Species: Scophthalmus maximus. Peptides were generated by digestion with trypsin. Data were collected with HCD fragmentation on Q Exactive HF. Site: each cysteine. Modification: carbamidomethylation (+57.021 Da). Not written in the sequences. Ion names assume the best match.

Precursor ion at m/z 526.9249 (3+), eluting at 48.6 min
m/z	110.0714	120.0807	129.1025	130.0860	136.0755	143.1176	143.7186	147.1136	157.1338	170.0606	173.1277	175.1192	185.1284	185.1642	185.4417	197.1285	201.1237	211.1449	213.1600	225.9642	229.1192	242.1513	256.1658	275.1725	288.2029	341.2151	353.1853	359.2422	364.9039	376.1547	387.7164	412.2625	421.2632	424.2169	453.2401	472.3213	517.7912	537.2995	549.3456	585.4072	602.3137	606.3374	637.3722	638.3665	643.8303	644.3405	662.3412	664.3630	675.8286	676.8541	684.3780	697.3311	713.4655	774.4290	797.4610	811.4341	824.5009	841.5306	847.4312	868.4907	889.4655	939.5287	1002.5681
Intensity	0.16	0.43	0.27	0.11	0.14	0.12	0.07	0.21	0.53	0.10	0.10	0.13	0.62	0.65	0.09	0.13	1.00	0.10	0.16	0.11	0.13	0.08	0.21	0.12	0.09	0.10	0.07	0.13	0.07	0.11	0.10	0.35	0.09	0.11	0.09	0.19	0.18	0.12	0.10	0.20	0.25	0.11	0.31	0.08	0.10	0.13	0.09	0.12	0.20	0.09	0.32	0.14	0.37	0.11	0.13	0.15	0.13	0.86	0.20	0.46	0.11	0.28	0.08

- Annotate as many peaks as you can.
  147.1136 y1 +K, 197.1285 y3^2 +FV, 637.3722 y5 +PF, 774.4290 y6 +H, 387.7164 y6^2, 889.4655 y7 +D, 602.3137 y10^2 +SNL, 675.8286 y11^2 +M(ox), 229.1192 b2 +DL, 376.1547 b3 +M(ox), 129.1025 y1-H2O, 130.0860 y1-NH3, 643.8303 y11-CH4SO^2, 201.1237 a2, 110.0714 imm(H), 120.0807 imm(F)

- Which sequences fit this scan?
  DLM(ox)SNLDHPFFVK (0.99)
Likely co-fragmented peptide: IAALFYVAGK [z=2] - 185.1284 b2, 256.1658 b3, 275.1725 y3, 684.3780 y6, 797.4610 y7, 868.4907 y8, 939.5287 y9